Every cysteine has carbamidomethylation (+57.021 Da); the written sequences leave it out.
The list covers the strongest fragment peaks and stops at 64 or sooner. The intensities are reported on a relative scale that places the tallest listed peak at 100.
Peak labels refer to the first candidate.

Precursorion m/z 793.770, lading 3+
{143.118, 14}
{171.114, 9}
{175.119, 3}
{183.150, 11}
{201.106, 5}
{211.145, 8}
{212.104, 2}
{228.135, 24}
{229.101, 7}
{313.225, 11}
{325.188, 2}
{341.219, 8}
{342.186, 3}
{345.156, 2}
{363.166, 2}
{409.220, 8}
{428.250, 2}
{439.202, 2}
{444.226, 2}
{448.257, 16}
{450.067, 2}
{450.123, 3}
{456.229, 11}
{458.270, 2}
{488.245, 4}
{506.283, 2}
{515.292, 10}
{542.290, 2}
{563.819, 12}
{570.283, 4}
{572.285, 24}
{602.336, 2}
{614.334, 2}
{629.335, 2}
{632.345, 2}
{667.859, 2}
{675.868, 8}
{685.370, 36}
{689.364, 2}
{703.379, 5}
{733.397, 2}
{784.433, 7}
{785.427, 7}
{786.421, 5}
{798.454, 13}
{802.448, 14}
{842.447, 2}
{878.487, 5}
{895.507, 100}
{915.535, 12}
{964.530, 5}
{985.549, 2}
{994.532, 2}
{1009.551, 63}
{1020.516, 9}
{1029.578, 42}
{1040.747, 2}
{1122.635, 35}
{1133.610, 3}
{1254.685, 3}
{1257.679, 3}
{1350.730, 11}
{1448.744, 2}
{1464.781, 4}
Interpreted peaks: 175.12 -> y1; 409.22 -> y3; 572.29 -> y4; 685.37 -> y5; 798.45 -> y6; 895.51 -> y7; 448.26 -> y7^2; 1009.55 -> y8; 1122.64 -> y9; 1350.73 -> y11; 675.87 -> y11^2; 1464.78 -> y12; 171.11 -> b2; 228.14 -> b3; 341.22 -> b4; 602.34 -> b6; 703.38 -> b7; 802.45 -> b8; 915.54 -> b9; 1029.58 -> b10; 1257.68 -> b12; 878.49 -> y7-NH3; 784.43 -> b8-H2O; 785.43 -> b8-NH3; 143.12 -> a2; 313.23 -> a4; 183.15 -> internal PI-CO; 201.11 -> internal PM-CO; 211.15 -> internal PI; 212.10 -> internal NP; 229.10 -> internal PM; 325.19 -> internal INP; 342.19 -> internal PML; 345.16 -> internal FNT-H2O; 363.17 -> internal FNT; 428.25 -> internal NTVI; 456.23 -> internal INPM
Suggested sequence: AVGIFNTVINPMLNPIIYSFR
Confidence: near certain, 99%
Modified residues: none; Monoisotopic mass: 2378.2821 Da; Explained intensity: 86%; Species: Homo sapiens; Measured neutral mass: 2378.288 Da

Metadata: Organism of origin: Homo sapiens. Proteins were subjected to digestion with trypsin. The experiment used HCD for fragmentation.